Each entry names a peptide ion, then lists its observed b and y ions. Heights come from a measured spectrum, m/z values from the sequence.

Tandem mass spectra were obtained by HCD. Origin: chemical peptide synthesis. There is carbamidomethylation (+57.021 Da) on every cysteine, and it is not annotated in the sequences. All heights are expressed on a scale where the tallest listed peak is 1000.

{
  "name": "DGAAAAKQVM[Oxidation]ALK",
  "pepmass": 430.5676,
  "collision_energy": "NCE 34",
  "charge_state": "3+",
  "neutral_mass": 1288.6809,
  "peakList": [[147.113,1000,"y1"],[173.056,355,"b2"],[244.093,162,"b3"],[260.197,122,"y2"],[315.130,18,"b4"],[331.234,35,"y3"],[417.249,103,"y7++"],[452.768,117,"y8++"],[478.269,46,"y4"],[488.286,147,"y9++"],[523.805,162,"y10++"],[559.324,69,"y11++"],[577.338,67,"y5"],[587.834,26,"y12++"],[705.396,97,"y6"],[833.491,33,"y7"],[904.528,24,"y8"]]
}

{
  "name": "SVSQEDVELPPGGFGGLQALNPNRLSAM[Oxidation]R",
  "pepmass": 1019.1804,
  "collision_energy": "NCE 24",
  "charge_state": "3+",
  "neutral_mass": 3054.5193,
  "peakList": [[175.119,12,"y1"],[187.108,33,"b2"],[274.140,11,"b3"],[402.198,26,"b4"],[480.756,18,"y8++"],[531.241,53,"b5"],[646.268,54,"b6"],[745.336,48,"b7"],[874.379,66,"b8"],[986.513,39,"y19++"],[987.463,185,"b9"],[1035.039,1000,"y20++"],[1091.581,136,"y21++"],[1156.102,112,"y22++"],[1205.637,22,"y23++"],[1263.150,37,"y24++"]]
}

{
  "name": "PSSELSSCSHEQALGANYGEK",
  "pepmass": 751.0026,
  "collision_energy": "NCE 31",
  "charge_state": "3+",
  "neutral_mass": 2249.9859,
  "peakList": [[147.113,367,"y1"],[185.092,576,"b2"],[272.124,190,"b3"],[276.155,83,"y2"],[333.177,328,"y3"],[401.167,429,"b4"],[496.240,348,"y4"],[514.251,153,"b5"],[536.722,74,"b10++"],[610.283,196,"y5"],[658.815,229,"y12++"],[665.272,255,"b12++"],[681.320,170,"y6"],[700.791,123,"b13++"],[702.331,219,"y13++"],[738.342,565,"y7"],[825.862,309,"y15++"],[851.426,293,"y8"],[869.378,1000,"y16++"],[922.463,337,"y9"],[925.921,581,"y17++"],[1033.958,668,"y19++"],[1050.521,208,"y10"],[1077.474,642,"y20++"],[1179.564,195,"y11"],[1403.655,114,"y13"]]
}